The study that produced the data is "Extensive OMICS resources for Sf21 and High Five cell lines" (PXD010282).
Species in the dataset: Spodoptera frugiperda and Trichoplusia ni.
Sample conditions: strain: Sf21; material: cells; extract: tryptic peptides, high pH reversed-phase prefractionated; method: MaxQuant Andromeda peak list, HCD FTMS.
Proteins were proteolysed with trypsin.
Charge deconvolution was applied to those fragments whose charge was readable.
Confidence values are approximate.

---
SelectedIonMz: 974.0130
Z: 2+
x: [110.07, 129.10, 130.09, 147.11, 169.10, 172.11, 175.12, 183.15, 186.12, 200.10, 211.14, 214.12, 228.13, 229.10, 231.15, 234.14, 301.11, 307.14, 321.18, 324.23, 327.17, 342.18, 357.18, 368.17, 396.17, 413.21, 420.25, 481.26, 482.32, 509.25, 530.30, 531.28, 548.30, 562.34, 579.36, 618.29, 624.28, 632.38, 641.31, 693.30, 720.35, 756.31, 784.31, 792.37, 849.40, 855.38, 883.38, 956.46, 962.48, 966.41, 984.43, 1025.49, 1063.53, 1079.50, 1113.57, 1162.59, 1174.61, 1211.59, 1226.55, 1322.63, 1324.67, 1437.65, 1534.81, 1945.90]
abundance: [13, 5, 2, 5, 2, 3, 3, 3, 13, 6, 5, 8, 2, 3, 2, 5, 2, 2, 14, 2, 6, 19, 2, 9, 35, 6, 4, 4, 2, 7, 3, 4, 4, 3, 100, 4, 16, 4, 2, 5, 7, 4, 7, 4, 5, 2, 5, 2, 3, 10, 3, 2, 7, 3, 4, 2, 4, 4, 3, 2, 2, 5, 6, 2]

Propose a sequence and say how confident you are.
NVQAPLLSVDTDDPPPLR [0.99]

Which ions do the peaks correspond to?
y5+ (579.36) | b3+ (342.18) | a2+ (186.12) | b2+ (214.12) | y14+ (1534.81) | b4+ (413.21) | y11+ (1211.59) | y5-NH3+ (562.34) | y1+ (175.12) | internal PLL (324.23) | y9+ (1025.49) | y12+ (1324.67)

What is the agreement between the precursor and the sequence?
theoretical_mz=974.0127; error=+0.3 ppm.

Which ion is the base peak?
Ion: y5+. m/z: 579.36. Corresponds to the last 5 residues (PPPLR), charge 1+.

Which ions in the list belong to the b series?
b2, b3 and b4.